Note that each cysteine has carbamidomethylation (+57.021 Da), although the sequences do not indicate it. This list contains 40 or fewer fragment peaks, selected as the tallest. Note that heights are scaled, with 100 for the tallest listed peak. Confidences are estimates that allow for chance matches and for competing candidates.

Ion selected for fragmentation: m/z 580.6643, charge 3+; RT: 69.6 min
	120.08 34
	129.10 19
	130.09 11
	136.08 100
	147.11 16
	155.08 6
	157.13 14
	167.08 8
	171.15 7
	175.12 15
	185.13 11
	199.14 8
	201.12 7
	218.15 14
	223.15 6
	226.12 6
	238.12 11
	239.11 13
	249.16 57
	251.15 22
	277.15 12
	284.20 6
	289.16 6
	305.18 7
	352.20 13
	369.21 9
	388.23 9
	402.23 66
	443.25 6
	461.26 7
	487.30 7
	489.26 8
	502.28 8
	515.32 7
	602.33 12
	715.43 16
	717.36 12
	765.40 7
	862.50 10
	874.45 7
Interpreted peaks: 120.08 (F immonium), 129.10 (y1-18), 130.09 (y1-17), 136.08 (Y immonium), 147.11 (y1), 201.12 (y2-17), 218.15 (y2), 223.15 (int(LH-28)), 239.11 (int(HT)), 249.16 (a2), 251.15 (int(LH)), 277.15 (b2), 305.18 (y3), 352.20 (int(LHT)), 402.23 (y4), 489.26 (int(LHTH)), 515.32 (y5), 715.43 (y7), 765.40 (b6), 862.50 (y8)
Sequences that fit:
  YILHTHLFSLLPSAK (0.99)
PTMs: none | Bonds covered: 9 of 14 | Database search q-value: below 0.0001 | Taxon: Nitrospira moscoviensis | Stretches of unproven order: Y1-I2, L3-H6, S9-L10

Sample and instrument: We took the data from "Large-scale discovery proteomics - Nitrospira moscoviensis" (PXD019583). The specimen is from Nitrospira moscoviensis. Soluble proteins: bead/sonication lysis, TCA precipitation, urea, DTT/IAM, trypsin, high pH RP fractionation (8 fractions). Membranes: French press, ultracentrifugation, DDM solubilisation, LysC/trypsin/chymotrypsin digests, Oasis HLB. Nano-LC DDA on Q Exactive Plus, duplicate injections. Sample details: run type: fraction series; strain: M-1; genome: NZ_CP011801.1; material: cells; medium: NOB mineral salts medium with nitrite; setting: membrane bioreactor, steady state; extract: soluble protein fraction, high pH reversed-phase fractionated; fraction: high pH fraction 8. Digestion was done with trypsin.